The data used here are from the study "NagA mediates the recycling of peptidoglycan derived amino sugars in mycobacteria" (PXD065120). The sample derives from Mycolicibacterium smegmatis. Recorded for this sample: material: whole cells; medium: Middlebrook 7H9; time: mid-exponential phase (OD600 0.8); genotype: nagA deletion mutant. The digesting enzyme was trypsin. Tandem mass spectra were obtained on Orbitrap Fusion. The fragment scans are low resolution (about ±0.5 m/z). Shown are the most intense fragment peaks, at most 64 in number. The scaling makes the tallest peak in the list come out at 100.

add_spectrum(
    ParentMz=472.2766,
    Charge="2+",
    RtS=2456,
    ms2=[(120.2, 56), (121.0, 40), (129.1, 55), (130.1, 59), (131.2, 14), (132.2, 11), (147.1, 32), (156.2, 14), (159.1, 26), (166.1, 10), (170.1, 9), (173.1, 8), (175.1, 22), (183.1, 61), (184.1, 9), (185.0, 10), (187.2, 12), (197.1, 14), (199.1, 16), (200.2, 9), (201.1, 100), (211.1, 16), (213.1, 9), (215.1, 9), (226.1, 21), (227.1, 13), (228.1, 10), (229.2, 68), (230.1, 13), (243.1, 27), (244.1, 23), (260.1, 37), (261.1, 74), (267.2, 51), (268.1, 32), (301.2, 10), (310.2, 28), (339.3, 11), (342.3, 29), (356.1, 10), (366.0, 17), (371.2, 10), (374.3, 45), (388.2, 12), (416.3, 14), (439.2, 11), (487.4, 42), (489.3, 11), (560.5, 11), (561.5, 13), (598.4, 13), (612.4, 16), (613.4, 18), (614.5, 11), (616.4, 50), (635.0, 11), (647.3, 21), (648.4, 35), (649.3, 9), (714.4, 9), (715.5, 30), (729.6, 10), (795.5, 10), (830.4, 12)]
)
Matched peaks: y(1)+ +K = 147.1, y(2)+ +N = 261.1, y(3)+ +L = 374.3, y(4)+ +I = 487.4, y(5)+ +E = 616.4, y(6)+ +V = 715.5, b(2)+ +EV = 229.2, y(1)-H2O+ = 129.1, y(5)-H2O+ = 598.4, b(2)-H2O+ = 211.1, b(3)-H2O+ = 310.2, b(4)-H2O+ = 439.2, a(2)+ = 201.1
Peptide: EVVEILNK (confident, 99%)
Molecular formula: C42H74N10O14; Theoretical neutral mass: 942.5386 Da; Precursor mass error: +0.1 ppm; Share of listed intensity explained: 37%; Cleavages seen: 6 of 7; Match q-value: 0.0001; Protein: 2-nitropropane dioxygenase NPD (MSMEI_5048, I7G701); Protein's organism: Mycolicibacterium smegmatis